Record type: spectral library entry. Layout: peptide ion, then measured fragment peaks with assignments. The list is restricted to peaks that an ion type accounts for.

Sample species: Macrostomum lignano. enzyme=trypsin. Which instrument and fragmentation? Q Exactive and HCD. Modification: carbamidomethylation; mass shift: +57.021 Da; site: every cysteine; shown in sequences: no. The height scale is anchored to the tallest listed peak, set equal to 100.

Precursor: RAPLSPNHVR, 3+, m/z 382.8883
110.072|56 [H immonium]
112.087|14 [R-17 immonium]
141.102|7 [internal AP-28]
157.108|11 [y1-18]
158.092|8 [y1-17]
163.103|7 [b3^2+]
169.097|5 [internal AP]
175.119|62 [y1]
200.151|10 [a2]
206.127|15 [y3^2+]
211.119|11 [b2-17]
212.103|11 [internal PN]
228.146|100 [b2]
237.135|6 [internal HV]
252.109|9 [internal NH]
274.188|28 [y2]
303.161|27 [y5-17^2+]
311.675|30 [y5^2+]
325.198|14 [b3]
349.162|7 [internal PNH]
355.191|6 [y6^2+]
376.884|6 [p-18^3+]
377.215|6 [p-17^3+]
394.220|8 [y3-17]
410.288|53 [a4]
411.247|44 [y3]
438.283|81 [b4]
497.320|29 [a5]
507.305|26 [b5-18]
508.263|15 [y4-17]
525.288|32 [y4]
525.318|24 [b5]
605.316|20 [y5-17]
622.342|67 [y5]
692.348|6 [y6-17]
709.373|13 [y6]
736.411|10 [b7]
Posterior probability: 99%

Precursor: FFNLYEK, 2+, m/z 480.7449
102.055|1 [E immonium]
120.081|100 [F immonium]
129.102|10 [y1-18]
130.086|6 [y1-17]
136.076|9 [Y immonium]
147.113|8 [y1]
200.140|7 [internal NL-28]
228.135|6 [internal NL]
258.145|5 [y2-18]
262.119|5 [internal FN]
265.117|2 [internal YE-28]
267.149|12 [a2]
276.156|4 [y2]
293.112|2 [internal YE]
295.143|2 [b2]
375.201|2 [internal FNL]
391.197|3 [internal NLY]
439.218|5 [y3]
552.303|2 [y4]
666.346|3 [y5]
813.410|1 [y6]
Posterior probability: 99%

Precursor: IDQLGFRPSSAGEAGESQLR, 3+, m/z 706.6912
101.072|38 [Q immonium]
102.055|8 [E immonium]
120.081|23 [F immonium]
129.066|4 [internal AG]
159.076|4 [internal SA]
175.119|19 [y1]
187.071|10 [internal GE]
201.124|16 [a2]
214.155|6 [internal QL-28]
216.098|4 [internal SQ]
229.118|21 [b2]
242.150|4 [internal QL]
244.093|15 [internal DQ]
258.109|4 [internal AGE]
288.203|5 [y2]
329.182|5 [a3]
357.177|40 [b3]
361.198|6 [internal GFR]
416.262|4 [y3]
503.294|21 [y4]
632.337|8 [y5]
689.358|37 [y6]
722.861|8 [y14^2+]
760.395|28 [y7]
796.395|10 [y15^2+]
815.902|5 [y16-18^2+]
824.906|100 [y16^2+]
881.448|44 [y17^2+]
936.474|4 [y18-18^2+]
936.965|14 [y18-17^2+]
945.478|23 [y18^2+]
994.483|5 [y19-17^2+]
1002.991|30 [y19^2+]
1017.490|4 [y10]
1288.612|10 [y13]
Posterior probability: 99%

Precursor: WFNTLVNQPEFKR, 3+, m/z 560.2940
101.072|23 [Q immonium]
102.055|10 [E immonium]
120.081|45 [F immonium]
159.092|100 [W immonium]
175.119|50 [y1]
306.160|25 [a2]
329.181|9 [internal NTL]
338.692|17 [y5^2+]
363.165|9 [internal FNT]
394.209|8 [y6-17^2+]
450.281|18 [y3]
451.231|11 [y7-17^2+]
532.218|10 [b4-17]
676.378|84 [y5]
761.396|10 [b6]
804.434|15 [y6]
901.448|10 [y7-17]
918.479|45 [y7]
1000.524|12 [y8-17]
1017.542|20 [y8]
Posterior probability: 99%

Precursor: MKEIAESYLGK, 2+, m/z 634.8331
102.055|5 [E immonium]
104.053|7 [M immonium]
129.102|100 [y1-18]
130.086|6 [y1-17]
136.076|8 [Y immonium]
147.113|12 [y1]
186.124|3 [y2-18]
204.135|12 [y2]
260.143|9 [b2]
317.218|8 [y3]
371.174|2 [b3-18]
389.186|10 [b3]
480.283|4 [y4]
533.271|4 [b9^2+]
567.315|5 [y5]
569.311|4 [y10^2+]
696.356|4 [y6]
767.394|10 [y7]
880.478|8 [y8]
991.510|3 [y9-18]
1009.522|12 [y9]
Posterior probability: 99%

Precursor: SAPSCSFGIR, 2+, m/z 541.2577
120.081|92 [F immonium]
131.082|61 [a2]
133.043|10 [C(cam) immonium]
158.092|8 [y1-17]
159.077|15 [b2]
175.119|21 [y1]
327.112|11 [internal PSC-18]
345.124|6 [internal PSC]
345.225|11 [y3]
462.224|45 [y8^2+]
492.294|13 [y4]
579.324|30 [y5]
739.357|48 [y6]
808.376|7 [y7-18]
826.389|100 [y7]
923.445|39 [y8]
Posterior probability: 99%